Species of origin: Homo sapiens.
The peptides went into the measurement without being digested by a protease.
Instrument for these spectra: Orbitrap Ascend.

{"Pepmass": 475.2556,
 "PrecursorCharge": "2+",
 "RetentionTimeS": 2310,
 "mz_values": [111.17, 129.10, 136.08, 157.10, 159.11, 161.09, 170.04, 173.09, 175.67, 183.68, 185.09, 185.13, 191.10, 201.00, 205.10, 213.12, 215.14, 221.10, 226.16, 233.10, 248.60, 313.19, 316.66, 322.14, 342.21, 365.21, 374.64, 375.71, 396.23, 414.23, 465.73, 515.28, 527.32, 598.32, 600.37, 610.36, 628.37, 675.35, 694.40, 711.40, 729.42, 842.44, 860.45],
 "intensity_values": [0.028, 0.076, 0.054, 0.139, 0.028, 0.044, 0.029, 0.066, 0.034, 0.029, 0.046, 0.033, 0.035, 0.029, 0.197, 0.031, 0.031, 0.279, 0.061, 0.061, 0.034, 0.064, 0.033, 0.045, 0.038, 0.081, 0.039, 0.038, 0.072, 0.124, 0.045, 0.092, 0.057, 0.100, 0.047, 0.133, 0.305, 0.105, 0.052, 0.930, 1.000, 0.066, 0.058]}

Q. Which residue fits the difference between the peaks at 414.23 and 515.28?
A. The gap comes to 101.05. The residue that fits is threonine (T), residue mass 101.05.

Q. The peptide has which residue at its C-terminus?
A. The residue is alanine (A).

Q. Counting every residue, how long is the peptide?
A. Number of residues: 9.

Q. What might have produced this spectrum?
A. SPKTTITMA (0.99)

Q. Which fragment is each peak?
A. 221.10 y2 | 322.14 y3 | 185.09 b2 | 313.19 b3 | 414.23 b4 | 515.28 b5 | 628.37 b6 | 729.42 b7 | 365.21 b7(2+) | 860.45 b8 | 396.23 b4-H2O | 610.36 b6-H2O | 711.40 b7-H2O | 842.44 b8-H2O | 157.10 a2 | 600.37 a6 | 205.10 int TM-CO | 215.14 int TI | 226.16 int PK | 233.10 int TM